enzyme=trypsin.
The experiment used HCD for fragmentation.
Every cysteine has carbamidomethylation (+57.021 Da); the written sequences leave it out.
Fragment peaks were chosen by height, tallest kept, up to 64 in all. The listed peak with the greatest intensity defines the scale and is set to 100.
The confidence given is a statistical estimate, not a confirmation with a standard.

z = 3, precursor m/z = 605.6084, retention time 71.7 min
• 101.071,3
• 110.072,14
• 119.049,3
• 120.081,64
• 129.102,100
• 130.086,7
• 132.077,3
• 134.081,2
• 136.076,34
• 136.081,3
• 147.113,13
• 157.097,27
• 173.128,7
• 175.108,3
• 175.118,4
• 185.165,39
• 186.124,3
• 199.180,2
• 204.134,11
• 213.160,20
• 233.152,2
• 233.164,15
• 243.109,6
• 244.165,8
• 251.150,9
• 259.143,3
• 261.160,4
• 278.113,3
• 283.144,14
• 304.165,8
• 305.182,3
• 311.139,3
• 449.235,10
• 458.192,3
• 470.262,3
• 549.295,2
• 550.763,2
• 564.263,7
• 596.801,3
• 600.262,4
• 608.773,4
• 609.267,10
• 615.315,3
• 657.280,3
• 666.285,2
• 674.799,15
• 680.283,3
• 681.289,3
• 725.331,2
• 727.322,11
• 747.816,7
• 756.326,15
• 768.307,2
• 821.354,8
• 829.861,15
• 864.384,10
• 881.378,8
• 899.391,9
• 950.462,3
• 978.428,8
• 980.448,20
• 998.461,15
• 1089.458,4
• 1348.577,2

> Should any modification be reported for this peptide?
Modified: yes (carbamylation on the N-terminus).

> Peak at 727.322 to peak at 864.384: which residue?
The peaks are 137.062 apart, matching histidine (H) with residue mass 137.059.

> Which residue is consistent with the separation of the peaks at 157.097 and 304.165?
A gap of 147.068 fits phenylalanine (F), residue mass 147.068.

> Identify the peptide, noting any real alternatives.
[+43.0058]-IFYNQQNHYDGSTGK - near certain

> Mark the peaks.
101.071 (immonium Q) | 110.072 (immonium H) | 120.081 (immonium F) | 129.102 (a1) | 130.086 (y1-NH3) | 136.076 (immonium Y) | 147.113 (y1) | 157.097 (b1) | 186.124 (y2-H2O) | 204.134 (y2) | 243.109 (internal NQ) | 278.113 (internal YN) | 283.144 (internal FY-CO) | 304.165 (b2) | 305.182 (y3) | 311.139 (internal FY) | 449.235 (y5) | 564.263 (y6) | 608.773 (y11-H2O²⁺) | 609.267 (y11-NH3²⁺) | 666.285 (y12-NH3²⁺) | 674.799 (y12²⁺) | 727.322 (y7) | 747.816 (y13-NH3²⁺) | 756.326 (y13²⁺) | 821.354 (y14-NH3²⁺) | 829.861 (y14²⁺) | 864.384 (y8) | 978.428 (y9) | 1089.458 (y10-NH3) | 1348.577 (y12)